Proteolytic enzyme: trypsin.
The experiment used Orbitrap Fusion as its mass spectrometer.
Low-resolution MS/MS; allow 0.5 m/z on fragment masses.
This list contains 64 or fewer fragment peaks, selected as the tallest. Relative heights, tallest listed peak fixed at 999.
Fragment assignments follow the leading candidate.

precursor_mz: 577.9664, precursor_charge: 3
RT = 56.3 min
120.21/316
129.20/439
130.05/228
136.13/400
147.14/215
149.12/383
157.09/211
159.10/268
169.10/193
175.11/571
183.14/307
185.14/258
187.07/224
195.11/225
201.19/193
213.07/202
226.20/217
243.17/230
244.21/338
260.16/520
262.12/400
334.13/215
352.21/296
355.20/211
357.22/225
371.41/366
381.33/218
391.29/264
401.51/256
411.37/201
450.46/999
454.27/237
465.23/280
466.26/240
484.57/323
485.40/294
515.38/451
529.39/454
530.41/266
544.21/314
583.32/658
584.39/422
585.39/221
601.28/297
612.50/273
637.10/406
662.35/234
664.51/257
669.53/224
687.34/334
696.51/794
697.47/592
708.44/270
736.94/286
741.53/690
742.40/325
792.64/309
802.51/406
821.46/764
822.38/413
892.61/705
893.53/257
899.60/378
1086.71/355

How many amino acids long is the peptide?
Its length is 16 residues.

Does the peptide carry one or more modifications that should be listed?
Modifications to report: none.

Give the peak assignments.
175.11 (y1+), 262.12 (y2+), 391.29 (y3+), 821.46 (y7+), 411.37 (y7++), 892.61 (y8+), 515.38 (y9++), 1086.71 (y10+), 544.21 (y10++), 637.10 (y12++), 687.34 (y13++), 736.94 (y14++), 260.16 (b2+), 352.21 (b7++), 484.57 (b10++), 157.09 (y1-H2O+), 243.17 (b2-NH3+), 662.35 (b13-H2O++), 120.21 (imm F), 822.38 (y7+ iso1), 893.53 (y8+ iso1)

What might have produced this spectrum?
MQVTSVGHAGFLIESR, 99%

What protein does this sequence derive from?
Putative Rieske 2Fe-2S iron-sulfur protein MSMEG_6410/MSMEI_6242 (MSMEG_6410, A0R635), residues 1 to 16.

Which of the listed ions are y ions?
y1, y2, y3, y7, y8, y9, y10, y12, y13 and y14.

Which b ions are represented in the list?
b2, b7 and b10.